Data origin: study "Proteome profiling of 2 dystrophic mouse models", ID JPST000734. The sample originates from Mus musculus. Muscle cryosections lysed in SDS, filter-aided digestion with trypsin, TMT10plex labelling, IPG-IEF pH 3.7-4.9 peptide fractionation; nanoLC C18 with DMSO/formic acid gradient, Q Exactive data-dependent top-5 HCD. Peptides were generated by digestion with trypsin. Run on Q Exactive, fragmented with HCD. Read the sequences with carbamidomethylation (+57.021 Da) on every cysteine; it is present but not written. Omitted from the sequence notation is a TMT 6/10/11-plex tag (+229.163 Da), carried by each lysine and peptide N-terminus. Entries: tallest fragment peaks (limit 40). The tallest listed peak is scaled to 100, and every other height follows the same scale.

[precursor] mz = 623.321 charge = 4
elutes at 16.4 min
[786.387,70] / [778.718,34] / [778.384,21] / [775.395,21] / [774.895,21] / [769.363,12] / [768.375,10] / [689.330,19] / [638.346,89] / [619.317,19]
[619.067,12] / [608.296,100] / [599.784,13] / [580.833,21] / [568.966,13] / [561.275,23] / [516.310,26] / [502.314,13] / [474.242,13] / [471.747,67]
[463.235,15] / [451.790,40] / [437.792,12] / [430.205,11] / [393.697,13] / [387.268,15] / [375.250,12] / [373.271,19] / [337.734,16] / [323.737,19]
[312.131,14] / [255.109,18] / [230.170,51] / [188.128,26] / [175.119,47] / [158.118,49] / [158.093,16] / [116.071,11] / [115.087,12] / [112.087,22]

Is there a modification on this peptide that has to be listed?
No, nothing to report.

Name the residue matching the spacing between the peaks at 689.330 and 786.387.
With a residue mass of 97.053, proline (P) matches the gap of 97.057.

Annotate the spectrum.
{"112.087": "Imm-R-NH3", "158.093": "y1-NH3", "175.119": "y1", "230.170": "intact tag", "337.734": "b2++", "387.268": "b3++", "393.697": "y9++", "430.205": "internal TGDR", "451.790": "b4++", "463.235": "y10-NH3++", "471.747": "y10++", "474.242": "y5", "516.310": "b5++", "561.275": "y6", "568.966": "b11+++", "580.833": "b6++", "599.784": "y13-NH3++", "608.296": "y13++", "619.067": "precursor-NH3++++", "619.317": "precursor-NH3++++ 13C", "638.346": "b7++", "689.330": "y8", "768.375": "y9-H2O", "769.363": "y9-NH3", "774.895": "b10++", "775.395": "b10++ 13C", "786.387": "y9"}

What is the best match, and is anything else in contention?
#1 SKVEEEDTGDRPGASGAGNR (99%)

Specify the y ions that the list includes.
y1, y5, y6, y8, y9, y10 and y13.

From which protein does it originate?
EH domain binding protein 1-like 1 (Ehbp1l1, E9QP49), residues 376 to 395.